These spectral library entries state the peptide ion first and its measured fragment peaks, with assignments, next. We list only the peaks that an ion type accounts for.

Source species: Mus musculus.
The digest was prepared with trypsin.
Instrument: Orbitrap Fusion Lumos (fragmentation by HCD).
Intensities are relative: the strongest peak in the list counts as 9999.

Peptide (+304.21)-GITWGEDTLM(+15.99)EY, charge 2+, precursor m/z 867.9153
136.076 1921 "immonium Y"
159.092 1883 "immonium W"
182.081 1373 "y1"
187.071 1408 "int(GE)"
199.071 769 "int(DT-H2O)"
217.082 965 "int(DT)"
249.091 2518 "int(M(+15.99)E-CO)"
259.075 1780 "int(M(+15.99)E-H2O)"
261.127 962 "int(LM(+15.99))"
277.086 4233 "int(M(+15.99)E)"
293.113 4148 "y2-H2O"
305.215 2234 "cleaved tag"
362.237 2435 "b1"
394.162 1523 "y3-CH4SO"
440.149 931 "y3-H2O"
447.326 1914 "a2"
458.159 1795 "y3"
475.320 6622 "b2"
488.178 614 "int(WGED)"
548.373 659 "a3"
558.359 2065 "b3-H2O"
576.368 9999 "b3"
734.455 2078 "a4"
744.441 1275 "b4-H2O"
762.448 5602 "b4"
819.470 4121 "b5"
920.521 1075 "a6"
948.512 4485 "b6"
1063.541 6168 "b7"
1136.595 1060 "a8"
1146.578 4231 "b8-H2O"
1164.586 3779 "b8"
1277.677 1188 "b9"
How sure: 0.99